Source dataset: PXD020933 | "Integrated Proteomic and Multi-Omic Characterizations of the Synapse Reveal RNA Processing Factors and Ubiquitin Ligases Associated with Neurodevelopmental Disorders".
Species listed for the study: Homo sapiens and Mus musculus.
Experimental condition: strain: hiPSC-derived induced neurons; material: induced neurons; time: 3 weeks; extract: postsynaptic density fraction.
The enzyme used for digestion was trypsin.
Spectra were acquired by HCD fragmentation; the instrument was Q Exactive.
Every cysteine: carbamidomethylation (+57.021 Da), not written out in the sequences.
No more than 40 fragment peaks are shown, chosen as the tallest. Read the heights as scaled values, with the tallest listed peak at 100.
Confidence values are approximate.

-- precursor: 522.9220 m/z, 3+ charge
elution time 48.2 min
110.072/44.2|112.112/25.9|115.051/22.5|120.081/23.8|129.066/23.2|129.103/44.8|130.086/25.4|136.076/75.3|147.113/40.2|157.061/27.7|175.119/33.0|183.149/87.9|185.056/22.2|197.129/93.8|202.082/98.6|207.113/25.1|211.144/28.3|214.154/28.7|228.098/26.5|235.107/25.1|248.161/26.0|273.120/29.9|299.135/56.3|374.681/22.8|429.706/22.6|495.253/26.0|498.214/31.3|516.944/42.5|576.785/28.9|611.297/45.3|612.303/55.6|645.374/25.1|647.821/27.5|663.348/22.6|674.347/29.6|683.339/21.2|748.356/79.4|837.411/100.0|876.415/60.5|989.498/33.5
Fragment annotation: [(175.119, "y1"), (498.214, "y3"), (611.297, "y4"), (748.356, "y5"), (374.681, "y5²⁺"), (876.415, "y6"), (989.498, "y7"), (495.253, "y7²⁺"), (576.785, "y8²⁺"), (612.303, "y9²⁺"), (647.821, "y10²⁺"), (683.339, "y11²⁺"), (202.082, "b2"), (273.120, "b3"), (185.056, "b2-NH3"), (207.113, "int(AY-CO)"), (235.107, "int(AY)"), (110.072, "imm. H"), (136.076, "imm. Y")]
Call: SNAAAYLQHLCYR
P(correct): 99%
Close rivals: none
Formula: C68H103N21O20S
Theoretical neutral mass: 1565.7409 Da
Mass error: +2.1 ppm
Explained intensity: 49%
Bond coverage: 10 of 12
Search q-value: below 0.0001
Precursor neutral mass: 1565.744 Da